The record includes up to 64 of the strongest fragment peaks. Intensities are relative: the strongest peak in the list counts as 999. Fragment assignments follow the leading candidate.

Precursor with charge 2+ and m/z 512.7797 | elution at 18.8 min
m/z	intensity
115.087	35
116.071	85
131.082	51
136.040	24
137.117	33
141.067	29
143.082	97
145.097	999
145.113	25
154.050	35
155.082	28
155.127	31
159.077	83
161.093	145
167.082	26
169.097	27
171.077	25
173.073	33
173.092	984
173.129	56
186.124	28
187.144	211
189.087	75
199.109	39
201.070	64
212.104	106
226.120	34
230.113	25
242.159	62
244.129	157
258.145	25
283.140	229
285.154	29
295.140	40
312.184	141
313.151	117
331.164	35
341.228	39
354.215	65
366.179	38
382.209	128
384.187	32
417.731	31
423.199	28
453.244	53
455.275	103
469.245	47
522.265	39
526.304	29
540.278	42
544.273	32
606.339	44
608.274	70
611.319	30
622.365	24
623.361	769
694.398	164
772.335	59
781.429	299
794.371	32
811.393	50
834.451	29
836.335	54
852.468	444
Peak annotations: {"155.13": "y1", "242.16": "y2", "341.23": "y3", "455.28": "y4", "526.30": "y5", "623.36": "y6", "312.18": "y6++", "694.40": "y7", "781.43": "y8", "852.47": "y9", "173.09": "b2", "244.13": "b3", "331.16": "b4", "137.12": "y1-H2O", "606.34": "y6-NH3", "834.45": "y9-H2O", "417.73": "y9-H2O++", "155.08": "b2-H2O", "226.12": "b3-H2O", "313.15": "b4-H2O", "384.19": "b5-H2O", "145.10": "a2", "115.09": "int AA-CO", "131.08": "int AS-CO", "141.07": "int AS-H2O", "143.08": "int AA", "159.08": "int AS", "169.10": "int AP", "212.10": "int AAS-H2O", "230.11": "int AAS", "283.14": "int PAN", "285.15": "int ANV", "382.21": "int PANV", "469.25": "int PANVS"}
Top hit: TAASAPANVSK[+8.0142]
Assignment confidence: very strong
Could also be: none
Formula: C36[13C]6H73N11[15N]2O16
Calculated monoisotopic mass: 1023.5440 Da
Precursor mass error: +0.8 ppm
Bond coverage: 9 of 10
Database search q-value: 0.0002
Neutral mass: 1023.545 Da
Residues whose order the peaks leave open: T1-A2

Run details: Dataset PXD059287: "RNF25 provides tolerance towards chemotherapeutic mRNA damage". The biological material was derived from Homo sapiens. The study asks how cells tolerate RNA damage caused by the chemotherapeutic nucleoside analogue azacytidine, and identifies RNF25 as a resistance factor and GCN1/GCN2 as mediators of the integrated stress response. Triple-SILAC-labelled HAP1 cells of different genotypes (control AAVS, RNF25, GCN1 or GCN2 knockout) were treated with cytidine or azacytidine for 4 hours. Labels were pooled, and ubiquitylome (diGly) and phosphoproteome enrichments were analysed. Sample details: strain: HAP1; material: cells; dose: 5 µM; time: 4 hours; extract: diGly (ubiquitin remnant) peptide enrichment. The proteins had been digested by trypsin. Instrument and fragmentation method: Q Exactive Plus, HCD.